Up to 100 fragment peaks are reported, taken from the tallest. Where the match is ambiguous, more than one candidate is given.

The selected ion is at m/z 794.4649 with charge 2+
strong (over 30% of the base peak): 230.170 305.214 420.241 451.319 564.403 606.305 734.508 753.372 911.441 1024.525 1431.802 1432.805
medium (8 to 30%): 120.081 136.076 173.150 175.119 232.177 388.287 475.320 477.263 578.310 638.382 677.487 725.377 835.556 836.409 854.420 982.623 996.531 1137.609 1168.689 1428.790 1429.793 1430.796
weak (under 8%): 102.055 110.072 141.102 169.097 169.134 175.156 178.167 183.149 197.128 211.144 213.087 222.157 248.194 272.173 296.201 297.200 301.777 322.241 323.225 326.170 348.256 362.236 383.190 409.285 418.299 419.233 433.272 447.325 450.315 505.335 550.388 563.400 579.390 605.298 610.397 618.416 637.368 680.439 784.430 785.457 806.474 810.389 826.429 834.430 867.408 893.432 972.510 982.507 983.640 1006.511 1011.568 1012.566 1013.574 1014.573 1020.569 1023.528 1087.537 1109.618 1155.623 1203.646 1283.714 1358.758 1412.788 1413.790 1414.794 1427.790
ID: (tmtpro)-DGEFTGLLK(tmtpro)
Match confidence: 0.99
Modifications: a TMTpro tag on the N-terminus and a TMTpro tag on K9
Molecular formula: C60[13C]14H120N12[15N]4O21
Error: -0.8 ppm
Explained intensity: 56%
Backbone bonds with an ion: 8 of 8
Observed mass: 1586.915 Da
Order not fixed by the main ion series: none
Matched peaks: Imm-E = 102.055, Imm-F = 120.081, tag ion = 305.214, b1 = 420.241, y1 = 451.319, b2 = 477.263, y2 = 564.403, a3 = 578.310, b3 = 606.305, y3 = 677.487, a4 = 725.377, y4 = 734.508, b4 = 753.372, prec-18(2+) = 785.457, a5 = 826.429, y5 = 835.556, b5-18 = 836.409, b5 = 854.420, b6-18 = 893.432, b6 = 911.441, y6 = 982.623, a7 = 996.531, b7-18 = 1006.511, b7 = 1024.525, a8 = 1109.618, b8 = 1137.609, y8 = 1168.689

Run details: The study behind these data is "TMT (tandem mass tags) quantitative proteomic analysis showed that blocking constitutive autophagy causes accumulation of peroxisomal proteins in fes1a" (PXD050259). Species sampled: Arabidopsis thaliana. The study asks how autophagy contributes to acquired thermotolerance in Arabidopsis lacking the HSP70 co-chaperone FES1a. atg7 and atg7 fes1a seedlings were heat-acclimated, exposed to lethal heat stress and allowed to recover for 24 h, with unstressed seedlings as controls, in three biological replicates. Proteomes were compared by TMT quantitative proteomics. Recorded for this sample: material: seedlings; medium: MS solid medium. The peptides result from digestion with trypsin. Fragmentation was carried out by HCD, with Q Exactive HF as the instrument.